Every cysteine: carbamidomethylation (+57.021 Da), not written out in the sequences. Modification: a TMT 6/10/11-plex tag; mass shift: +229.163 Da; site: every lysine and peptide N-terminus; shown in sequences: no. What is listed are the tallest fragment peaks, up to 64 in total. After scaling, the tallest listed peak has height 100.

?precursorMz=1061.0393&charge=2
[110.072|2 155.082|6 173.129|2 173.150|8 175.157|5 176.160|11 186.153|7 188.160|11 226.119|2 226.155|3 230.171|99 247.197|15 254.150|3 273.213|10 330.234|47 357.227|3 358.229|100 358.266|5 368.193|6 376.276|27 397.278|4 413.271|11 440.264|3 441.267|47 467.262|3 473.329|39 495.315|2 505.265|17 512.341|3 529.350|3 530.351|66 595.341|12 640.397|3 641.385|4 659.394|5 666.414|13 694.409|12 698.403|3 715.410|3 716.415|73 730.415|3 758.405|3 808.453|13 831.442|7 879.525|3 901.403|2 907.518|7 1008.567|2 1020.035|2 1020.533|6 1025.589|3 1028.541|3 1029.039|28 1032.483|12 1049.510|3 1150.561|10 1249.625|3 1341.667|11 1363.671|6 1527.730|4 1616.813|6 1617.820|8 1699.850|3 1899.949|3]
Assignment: QM[+15.9949]PGVNVTW[+31.9898]DGEGPK 0.90
Modified residues: oxidation on M2 and dioxidation on W9
Elemental formula: C86[13C]8H147N21[15N]2O30S
Calculated mass: 2120.0614 Da
Backbone bonds with an ion: 12 of 14
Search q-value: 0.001
Protein match: Pyruvate dehydrogenase protein X component, mitochondrial (Pdhx, Q8BKZ9)
Observed mass: 2120.064 Da
Stretches of unproven order: P3-V5
Annotated peaks: 376.276 = y1+ +K, 473.329 = y2+ +P, 530.351 = y3+ +G, 659.394 = y4+ +E, 716.415 = y5+ +G, 831.442 = y6+ +D, 1049.510 = y7+ +W[+31.9898], 1150.561 = y8+ +T, 1249.625 = y9+ +V, 1363.671 = y10+ +N, 1616.813 = y13+ +PGV, 358.229 = b1+ +Q, 505.265 = b2+ +M[+15.9949], 758.405 = b5+ +PGV, 358.266 = y1-H2O+, 512.341 = y3-H2O+, 641.385 = y4-H2O+, 698.403 = y5-H2O+, 1032.483 = y7-NH3+, 1699.850 = y14-CH4SO+, 441.267 = b2-CH4SO+, 595.341 = b4-CH4SO+, 694.409 = b5-CH4SO+, 808.453 = b6-CH4SO+, 907.518 = b7-CH4SO+, 1008.567 = b8-CH4SO+, 1341.667 = b10-CH4SO+, 1527.730 = b12-CH4SO+, 330.234 = a1+, 730.415 = a5+, 1029.039 = prec-CH4SO++, 155.082 = int PG, 254.150 = int PGV, 368.193 = int PGVN, 467.262 = int PGVNV, 230.171 = whole tag, 1617.820 = y13+ M+1

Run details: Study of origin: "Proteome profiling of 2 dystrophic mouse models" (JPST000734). Biological source: Mus musculus. Experimental condition: strain: C57BL/6 background; material: tibialis anterior muscle; health: mixed: healthy and Duchenne muscular dystrophy models; time: 16 weeks of age; multiplexed genotypes: wild type, mdx, mdx52 (3 mice each); fraction: IEF fraction 47. Cleaved with trypsin. Spectra from Q Exactive, fragmentation method HCD.